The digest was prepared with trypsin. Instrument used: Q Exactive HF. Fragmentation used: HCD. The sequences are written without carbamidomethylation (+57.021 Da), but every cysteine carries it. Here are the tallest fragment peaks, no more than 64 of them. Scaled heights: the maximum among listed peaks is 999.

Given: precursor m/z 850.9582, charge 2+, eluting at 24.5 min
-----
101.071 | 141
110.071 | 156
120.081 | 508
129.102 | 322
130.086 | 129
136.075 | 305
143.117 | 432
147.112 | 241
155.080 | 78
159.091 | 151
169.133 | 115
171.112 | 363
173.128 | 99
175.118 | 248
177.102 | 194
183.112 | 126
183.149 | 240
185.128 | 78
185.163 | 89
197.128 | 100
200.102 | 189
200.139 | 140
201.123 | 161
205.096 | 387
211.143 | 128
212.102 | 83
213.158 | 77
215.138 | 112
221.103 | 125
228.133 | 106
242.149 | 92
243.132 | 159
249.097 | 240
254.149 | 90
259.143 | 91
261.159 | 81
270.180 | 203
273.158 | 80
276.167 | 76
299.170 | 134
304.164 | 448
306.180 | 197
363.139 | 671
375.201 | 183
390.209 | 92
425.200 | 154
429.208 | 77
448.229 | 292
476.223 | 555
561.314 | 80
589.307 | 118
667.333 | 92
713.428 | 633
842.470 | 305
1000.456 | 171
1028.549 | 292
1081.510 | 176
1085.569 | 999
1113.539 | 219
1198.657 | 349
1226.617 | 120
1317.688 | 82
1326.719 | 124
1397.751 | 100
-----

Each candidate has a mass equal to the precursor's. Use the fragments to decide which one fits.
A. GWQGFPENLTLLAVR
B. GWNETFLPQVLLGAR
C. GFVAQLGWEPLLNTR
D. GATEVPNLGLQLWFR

Select C (GFVAQLGWEPLLNTR). The matched b and y ions number 1 for A, 1 for B, 13 for C and 1 for D.

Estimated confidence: 99%
Fragment ions: 175.118: y1, 276.167: y2, 390.209: y3, 713.428: y6, 842.470: y7, 1028.549: y8, 1085.569: y9, 1198.657: y10, 1326.719: y11, 1397.751: y12, 205.096: b2, 304.164: b3, 375.201: b4, 177.102: a2, 299.170: internal-VAQ, 101.071: immonium Q, 120.081: immonium F, 159.091: immonium W